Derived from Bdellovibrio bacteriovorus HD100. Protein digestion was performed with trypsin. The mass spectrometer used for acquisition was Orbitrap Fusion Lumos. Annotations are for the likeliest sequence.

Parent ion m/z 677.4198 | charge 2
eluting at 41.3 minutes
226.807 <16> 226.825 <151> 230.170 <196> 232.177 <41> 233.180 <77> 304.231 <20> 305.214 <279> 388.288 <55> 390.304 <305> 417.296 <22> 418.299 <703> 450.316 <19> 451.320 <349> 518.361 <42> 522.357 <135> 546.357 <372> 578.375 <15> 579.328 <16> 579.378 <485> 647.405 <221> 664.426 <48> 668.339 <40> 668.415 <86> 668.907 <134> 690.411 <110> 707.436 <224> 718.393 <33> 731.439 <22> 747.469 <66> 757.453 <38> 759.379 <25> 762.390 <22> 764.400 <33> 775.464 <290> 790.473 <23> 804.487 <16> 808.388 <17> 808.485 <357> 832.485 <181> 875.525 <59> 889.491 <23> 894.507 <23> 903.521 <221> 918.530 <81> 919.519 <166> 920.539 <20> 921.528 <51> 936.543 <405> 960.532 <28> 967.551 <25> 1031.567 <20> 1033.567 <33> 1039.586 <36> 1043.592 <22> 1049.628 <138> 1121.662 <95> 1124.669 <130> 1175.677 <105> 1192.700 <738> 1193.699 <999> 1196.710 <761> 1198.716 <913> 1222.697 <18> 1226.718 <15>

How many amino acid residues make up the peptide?
It has 7 residues.

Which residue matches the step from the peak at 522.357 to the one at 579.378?
Measured gap 57.021 versus residue mass 57.021: a match to glycine (G).

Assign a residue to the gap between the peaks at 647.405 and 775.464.
Delta = 128.059; match: glutamine (Q) (residue mass 128.059).

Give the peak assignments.
451.320 is y1+ +K[+304.2071] | 522.357 is y2+ +A | 579.378 is y3+ +G | 707.436 is y4+ +Q | 808.485 is y5+ +T | 936.543 is y6+ +Q | 418.299 is b1+ +[+304.2071]-I | 546.357 is b2+ +Q | 647.405 is b3+ +T | 775.464 is b4+ +Q | 832.485 is b5+ +G | 903.521 is b6+ +A | 690.411 is y4-NH3+ | 790.473 is y5-H2O+ | 918.530 is y6-H2O+ | 919.519 is y6-NH3+ | 757.453 is b4-H2O+ | 390.304 is a1+ | 518.361 is a2+ | 747.469 is a4+ | 804.487 is a5+ | 875.525 is a6+ | 668.415 is precursor-H2O++ | 668.907 is precursor-NH3++ | 305.214 is intact tag

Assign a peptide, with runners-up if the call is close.
[+304.2071]-IQTQGAK[+304.2071] (99%)

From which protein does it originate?
LysR family transcriptional regulator (B9G79_13235, A0A1Z3NAF6), residues 214 to 220.

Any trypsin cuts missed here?
Count: 0.